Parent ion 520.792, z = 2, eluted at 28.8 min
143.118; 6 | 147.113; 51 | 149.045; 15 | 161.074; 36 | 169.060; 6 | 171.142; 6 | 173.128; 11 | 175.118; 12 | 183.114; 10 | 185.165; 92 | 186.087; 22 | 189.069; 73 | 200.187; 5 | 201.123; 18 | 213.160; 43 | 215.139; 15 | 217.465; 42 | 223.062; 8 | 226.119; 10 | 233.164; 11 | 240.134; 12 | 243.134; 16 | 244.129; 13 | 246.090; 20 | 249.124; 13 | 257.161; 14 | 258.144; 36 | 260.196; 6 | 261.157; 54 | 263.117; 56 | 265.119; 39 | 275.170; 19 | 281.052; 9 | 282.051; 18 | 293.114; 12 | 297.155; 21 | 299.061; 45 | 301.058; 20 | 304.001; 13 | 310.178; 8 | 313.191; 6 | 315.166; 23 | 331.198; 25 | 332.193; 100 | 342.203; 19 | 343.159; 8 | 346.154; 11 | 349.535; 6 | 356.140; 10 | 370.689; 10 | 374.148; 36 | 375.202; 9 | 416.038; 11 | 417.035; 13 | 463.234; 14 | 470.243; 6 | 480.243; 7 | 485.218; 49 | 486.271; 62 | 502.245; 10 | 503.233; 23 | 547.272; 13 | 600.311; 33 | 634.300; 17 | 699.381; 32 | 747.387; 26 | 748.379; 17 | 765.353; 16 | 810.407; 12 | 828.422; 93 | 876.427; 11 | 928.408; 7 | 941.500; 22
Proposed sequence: VLEVNPQNK
Confidence: high, 99%
Molecular formula: C45H77N13O15
Source protein: peptidylprolyl isomerase (FKBP5, G3MXV0)
Location: 377-385
What each peak is: y1 (147.113), a2 (185.165), b2 (213.160), y2-NH3 (244.129), y2 (261.157), b3 (342.203), internal-EVN (343.159), y4 (486.271), y5 (600.311), y6 (699.381), y7-H2O (810.407), y7 (828.422), y8 (941.500)
Likely co-fragmented peptide: YESLTDPSK, 2+, precursor 520.25. Ions: b2 (293.114), y3 (331.198), y5 (547.272), y7 (747.387), y8 (876.427)

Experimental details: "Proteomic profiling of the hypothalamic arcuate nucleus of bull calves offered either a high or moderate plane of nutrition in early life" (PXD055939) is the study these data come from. In terms of species, the sample is from Bos taurus. The sample: material: hypothalamic arcuate nucleus. Digested with trypsin. Fragmentation by HCD; spectra measured on Q Exactive HF.